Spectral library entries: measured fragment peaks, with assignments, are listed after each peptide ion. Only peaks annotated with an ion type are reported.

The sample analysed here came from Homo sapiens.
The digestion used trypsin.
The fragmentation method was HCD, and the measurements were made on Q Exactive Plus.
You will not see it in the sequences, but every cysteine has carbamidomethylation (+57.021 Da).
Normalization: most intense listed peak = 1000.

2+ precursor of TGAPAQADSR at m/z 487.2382
70.0655 672 = imm(P)
74.0605 145 = a1
159.0764 804 = b2
175.1186 378 = y1
262.1499 536 = y2
372.6840 1000 = y7++
576.2717 364 = y5
647.3096 402 = y6
744.3599 761 = y7
Confidence: 0.99

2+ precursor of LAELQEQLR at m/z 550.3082
84.0446 89 = imm(E-H2O)
86.0968 1000 = imm(L/I)
101.0710 77 = imm(Q)
102.0552 105 = imm(E)
157.1334 263 = a2
175.1191 149 = y1
185.1286 251 = b2
314.1700 145 = b3
545.3047 203 = y4
673.3624 264 = y5
786.4476 198 = y6
915.4851 233 = y7
Confidence: 0.99